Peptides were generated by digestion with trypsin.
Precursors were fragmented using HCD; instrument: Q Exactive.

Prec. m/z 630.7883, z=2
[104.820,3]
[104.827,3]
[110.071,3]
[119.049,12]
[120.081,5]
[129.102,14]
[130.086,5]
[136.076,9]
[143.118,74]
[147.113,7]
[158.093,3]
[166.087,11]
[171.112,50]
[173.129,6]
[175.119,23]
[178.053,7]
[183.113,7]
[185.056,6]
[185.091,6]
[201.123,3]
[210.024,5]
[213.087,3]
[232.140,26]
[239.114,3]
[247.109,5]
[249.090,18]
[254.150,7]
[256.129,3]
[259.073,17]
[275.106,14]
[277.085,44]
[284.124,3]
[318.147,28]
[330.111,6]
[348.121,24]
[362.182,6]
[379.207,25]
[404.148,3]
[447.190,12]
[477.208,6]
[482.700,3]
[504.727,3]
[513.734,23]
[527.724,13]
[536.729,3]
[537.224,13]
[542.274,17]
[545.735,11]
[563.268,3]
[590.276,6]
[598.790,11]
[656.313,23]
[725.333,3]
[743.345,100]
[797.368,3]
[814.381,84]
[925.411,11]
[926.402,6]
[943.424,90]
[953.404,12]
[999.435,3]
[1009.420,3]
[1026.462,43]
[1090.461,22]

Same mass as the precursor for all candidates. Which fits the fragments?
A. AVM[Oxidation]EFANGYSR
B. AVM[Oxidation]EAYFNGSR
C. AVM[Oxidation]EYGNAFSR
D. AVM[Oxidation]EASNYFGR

D, peptide AVM[Oxidation]EASNYFGR. Per candidate, the matched b and y ions number 9 for A, 10 for B, 9 for C and 13 for D.

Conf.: 99%
Peaks accounted for:
F immonium 120.081
Y immonium 136.076
a2 143.118
y1-NH3 158.093
b2 171.112
y1 175.119
y2 232.140
internal VM[Oxidation] 247.109
internal M[Oxidation]E-CO 249.090
b3-CH4SO 254.150
internal M[Oxidation]E-H2O 259.073
internal M[Oxidation]E 277.085
b3 318.147
internal M[Oxidation]EA-H2O 330.111
internal M[Oxidation]EA 348.121
y3-NH3 362.182
y3 379.207
b4 447.190
y9-CH4SO 2+ 513.734
y9-H2O 2+ 536.729
y9-NH3 2+ 537.224
y4 542.274
y9 2+ 545.735
parent-CH4SO 2+ 598.790
y5 656.313
y6-H2O 725.333
y6 743.345
y7 814.381
y8-H2O 925.411
y8-NH3 926.402
y8 943.424
y9-CH4SO 1026.462
y9 1090.461